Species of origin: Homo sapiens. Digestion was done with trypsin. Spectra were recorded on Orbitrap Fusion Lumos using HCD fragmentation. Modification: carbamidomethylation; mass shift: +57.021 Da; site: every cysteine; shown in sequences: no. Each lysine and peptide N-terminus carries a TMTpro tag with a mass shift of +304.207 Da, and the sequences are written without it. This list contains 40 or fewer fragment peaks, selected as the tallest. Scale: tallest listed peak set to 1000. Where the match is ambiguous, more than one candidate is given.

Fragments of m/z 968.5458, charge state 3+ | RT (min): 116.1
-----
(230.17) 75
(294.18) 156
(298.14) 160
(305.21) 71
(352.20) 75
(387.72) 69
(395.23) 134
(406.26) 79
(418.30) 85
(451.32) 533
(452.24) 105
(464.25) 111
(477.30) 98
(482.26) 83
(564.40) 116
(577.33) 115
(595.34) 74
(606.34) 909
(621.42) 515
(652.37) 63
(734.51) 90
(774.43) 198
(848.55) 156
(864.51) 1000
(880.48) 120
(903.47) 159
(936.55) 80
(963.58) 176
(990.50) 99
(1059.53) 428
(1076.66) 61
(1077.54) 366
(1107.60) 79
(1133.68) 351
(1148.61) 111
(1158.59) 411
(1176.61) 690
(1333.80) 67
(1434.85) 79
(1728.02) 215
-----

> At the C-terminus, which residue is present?
K (lysine).

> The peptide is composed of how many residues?
23 residues.

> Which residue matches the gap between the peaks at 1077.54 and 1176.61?
The two peaks differ by 99.07; this matches valine (V), residue mass 99.07.

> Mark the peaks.
internal VPP (294.18), internal AEP (298.14), intact tag (305.21), internal PPVT (395.23), b1 (406.26), y1 (451.32), b2 (477.30), internal PPVTS (482.26), y2 (564.40), internal PPVTSI (595.34), b3 (606.34), y3 (621.42), y4 (734.51), b5 (774.43), y5 (848.55), y14 2+ (864.51), b6 (903.47), y6 (963.58), b7 (990.50), b8-H2O (1059.53), y7 (1076.66), b8 (1077.54), y8 (1133.68), a9 (1148.61), b9-H2O (1158.59), b9 (1176.61), y10 (1333.80), y11 (1434.85), y14 (1728.02)

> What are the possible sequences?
{"TAEPAESSVPPVTSIGIDNLGLK": 0.99}

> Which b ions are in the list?
b1, b2, b3, b5, b6, b7, b8 and b9.

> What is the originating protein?
Solute carrier family 35 member F2 (SLC35F2, Q8IXU6), residues 339 to 361.

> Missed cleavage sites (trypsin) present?
No missed sites.

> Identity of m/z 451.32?
m/z 451.32 is y1: the last residue (K), charge 1+.